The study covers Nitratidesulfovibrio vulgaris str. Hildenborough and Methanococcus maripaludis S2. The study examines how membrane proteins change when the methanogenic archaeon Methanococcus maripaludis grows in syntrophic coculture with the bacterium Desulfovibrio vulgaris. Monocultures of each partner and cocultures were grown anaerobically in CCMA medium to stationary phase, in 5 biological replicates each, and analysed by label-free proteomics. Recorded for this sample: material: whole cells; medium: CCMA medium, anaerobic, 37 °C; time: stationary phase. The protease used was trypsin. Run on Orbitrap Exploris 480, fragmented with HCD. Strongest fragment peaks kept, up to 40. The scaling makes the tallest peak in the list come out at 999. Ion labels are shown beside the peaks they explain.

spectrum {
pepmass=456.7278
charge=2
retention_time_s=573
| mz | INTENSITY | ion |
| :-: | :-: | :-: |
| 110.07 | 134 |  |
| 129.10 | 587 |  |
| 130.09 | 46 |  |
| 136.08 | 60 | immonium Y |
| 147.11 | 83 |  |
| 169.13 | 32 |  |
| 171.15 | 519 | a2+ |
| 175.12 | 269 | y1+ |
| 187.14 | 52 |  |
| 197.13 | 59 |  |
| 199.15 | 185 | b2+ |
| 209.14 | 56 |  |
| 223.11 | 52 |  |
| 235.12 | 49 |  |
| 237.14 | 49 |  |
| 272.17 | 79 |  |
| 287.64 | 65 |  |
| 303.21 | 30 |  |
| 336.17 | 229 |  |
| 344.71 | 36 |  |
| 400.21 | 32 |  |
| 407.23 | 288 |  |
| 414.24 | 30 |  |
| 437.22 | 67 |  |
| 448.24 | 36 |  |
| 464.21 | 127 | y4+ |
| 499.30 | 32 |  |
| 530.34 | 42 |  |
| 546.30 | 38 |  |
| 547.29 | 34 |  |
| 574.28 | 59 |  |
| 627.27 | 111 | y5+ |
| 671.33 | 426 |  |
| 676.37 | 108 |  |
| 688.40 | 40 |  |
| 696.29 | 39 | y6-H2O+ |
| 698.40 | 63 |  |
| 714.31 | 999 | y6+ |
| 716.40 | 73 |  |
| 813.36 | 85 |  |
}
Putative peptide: VVSYSSDR
Probability correct: 99%
Lower-ranked matches: none
Modifications: none
Formula: C38H61N11O15
From protein: histidine kinase (DVU_3221, Q725H5)
Location: 105-112
Organism: Nitratidesulfovibrio vulgaris
Precursor neutral mass: 911.441 Da